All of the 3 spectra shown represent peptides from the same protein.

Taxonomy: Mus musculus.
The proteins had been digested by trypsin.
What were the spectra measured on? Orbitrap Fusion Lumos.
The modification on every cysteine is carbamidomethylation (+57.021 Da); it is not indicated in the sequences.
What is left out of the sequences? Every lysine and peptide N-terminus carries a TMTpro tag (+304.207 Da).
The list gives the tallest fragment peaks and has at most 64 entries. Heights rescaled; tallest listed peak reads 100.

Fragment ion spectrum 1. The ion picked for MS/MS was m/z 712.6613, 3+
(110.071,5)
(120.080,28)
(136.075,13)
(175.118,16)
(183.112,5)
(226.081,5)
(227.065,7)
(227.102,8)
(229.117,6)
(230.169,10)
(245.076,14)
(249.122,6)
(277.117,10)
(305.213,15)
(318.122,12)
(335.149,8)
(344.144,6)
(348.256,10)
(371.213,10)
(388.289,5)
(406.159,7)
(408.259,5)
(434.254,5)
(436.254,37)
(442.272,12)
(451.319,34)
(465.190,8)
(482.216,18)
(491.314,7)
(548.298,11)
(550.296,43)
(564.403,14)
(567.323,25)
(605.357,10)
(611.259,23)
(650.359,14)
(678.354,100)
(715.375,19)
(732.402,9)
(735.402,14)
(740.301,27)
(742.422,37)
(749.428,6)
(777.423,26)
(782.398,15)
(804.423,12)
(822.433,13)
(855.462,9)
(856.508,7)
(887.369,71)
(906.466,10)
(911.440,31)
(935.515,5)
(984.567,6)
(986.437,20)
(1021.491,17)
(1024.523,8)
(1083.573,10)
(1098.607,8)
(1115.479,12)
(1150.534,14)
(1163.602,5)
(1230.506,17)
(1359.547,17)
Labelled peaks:
175.118 → y1 +R
335.149 → y2 +C
482.216 → y3 +F
611.259 → y4 +E
740.301 → y5 +E
887.369 → y6 +F
986.437 → y7 +V
1115.479 → y8 +E
1230.506 → y9 +D
1359.547 → y10 +E
436.254 → b1 +M
550.296 → b2 +N
678.354 → b3 +Q
777.423 → b4 +V
906.466 → b5 +E
1021.491 → b6 +D
1150.534 → b7 +E
318.122 → y2-NH3
465.190 → y3-NH3
408.259 → a1
650.359 → a3
749.428 → a4
227.065 → internal-ED-H2O
229.117 → internal-VE
245.076 → internal-ED
249.122 → internal-FE-CO
277.117 → internal-FE
344.144 → internal-VED
406.159 → internal-FEE
120.080 → F immonium
305.213 → tag ion
Matches:
1) MNQVEDEVFEEFCR (99%)

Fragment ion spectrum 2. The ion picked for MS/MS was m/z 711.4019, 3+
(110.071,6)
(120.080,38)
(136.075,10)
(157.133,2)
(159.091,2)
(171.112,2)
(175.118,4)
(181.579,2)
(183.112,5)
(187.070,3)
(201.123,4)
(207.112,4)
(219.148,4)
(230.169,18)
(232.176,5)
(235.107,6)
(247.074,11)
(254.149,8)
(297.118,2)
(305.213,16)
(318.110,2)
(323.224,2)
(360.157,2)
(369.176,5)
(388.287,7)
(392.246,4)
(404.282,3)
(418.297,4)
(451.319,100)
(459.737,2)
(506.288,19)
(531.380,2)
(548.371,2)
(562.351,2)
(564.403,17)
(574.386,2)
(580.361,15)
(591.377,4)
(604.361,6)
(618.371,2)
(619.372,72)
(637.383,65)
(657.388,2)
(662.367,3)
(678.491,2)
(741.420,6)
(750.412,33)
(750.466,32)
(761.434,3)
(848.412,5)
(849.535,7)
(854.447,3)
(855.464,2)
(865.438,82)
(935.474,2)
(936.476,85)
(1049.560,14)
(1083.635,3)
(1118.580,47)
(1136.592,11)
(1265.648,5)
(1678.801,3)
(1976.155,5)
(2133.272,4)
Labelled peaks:
451.319 → y1 +K
580.361 → y2 +E
637.383 → y3 +G
750.466 → y4 +L
849.535 → y5 +V
1083.635 → y7 +SF
392.246 → b1 +S
506.288 → b2 +N
619.372 → b3 +L
750.412 → b4 +M
865.438 → b5 +D
936.476 → b6 +A
1049.560 → b7 +I
1136.592 → b8 +S
562.351 → y2-H2O
848.412 → b5-NH3
1118.580 → b8-H2O
1265.648 → b9-H2O
591.377 → a3
171.112 → internal-LG
183.112 → internal-IS-H2O
187.070 → internal-DA
201.123 → internal-IS
207.112 → internal-SF-CO
235.107 → internal-SF
247.074 → internal-MD
318.110 → internal-MDA
360.157 → internal-LMD
120.080 → F immonium
305.213 → tag ion
Matches:
1) SNLMDAISFVLGEK (99%)

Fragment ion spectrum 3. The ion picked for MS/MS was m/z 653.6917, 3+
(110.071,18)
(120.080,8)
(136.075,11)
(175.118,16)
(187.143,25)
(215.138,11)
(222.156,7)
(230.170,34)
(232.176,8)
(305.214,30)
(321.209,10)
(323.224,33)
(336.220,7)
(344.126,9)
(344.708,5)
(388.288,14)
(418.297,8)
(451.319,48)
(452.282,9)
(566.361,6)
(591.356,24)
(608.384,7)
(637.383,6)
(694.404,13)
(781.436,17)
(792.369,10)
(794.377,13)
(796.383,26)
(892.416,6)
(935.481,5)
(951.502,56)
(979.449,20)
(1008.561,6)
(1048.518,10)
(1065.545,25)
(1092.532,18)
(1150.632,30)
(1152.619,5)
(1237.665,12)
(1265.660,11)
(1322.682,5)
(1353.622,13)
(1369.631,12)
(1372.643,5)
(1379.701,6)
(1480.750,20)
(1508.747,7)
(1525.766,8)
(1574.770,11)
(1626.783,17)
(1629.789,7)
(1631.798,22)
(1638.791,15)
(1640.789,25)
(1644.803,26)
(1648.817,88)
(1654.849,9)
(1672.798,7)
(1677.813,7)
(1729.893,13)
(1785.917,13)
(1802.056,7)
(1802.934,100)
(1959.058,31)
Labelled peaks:
451.319 → y1 +K
637.383 → y3 +GE
694.404 → y4 +G
781.436 → y5 +S
1008.561 → y7 +NL
452.282 → b1 +F
608.384 → b2 +R
951.502 → b5 +PMD
1065.545 → b6 +N
1265.660 → b8 +LS
1322.682 → b9 +G
1379.701 → b10 +G
1508.747 → b11 +E
591.356 → b2-NH3
344.708 → b3-NH3²⁺
1048.518 → b6-NH3
1237.665 → a8
1480.750 → a11
1959.058 → prec
344.126 → internal-PMD
120.080 → F immonium
305.214 → tag ion
Matches:
1) FRPMDNLSGGEK (99%)

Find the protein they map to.
Structural maintenance of chromosomes protein 1A (Smc1a, Q9CU62).

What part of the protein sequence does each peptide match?
SNLMDAISFVLGEK (39-52), MNQVEDEVFEEFCR (769-782), FRPMDNLSGGEK (1122-1133).

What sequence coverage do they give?
40 of its 1233 residues (3%).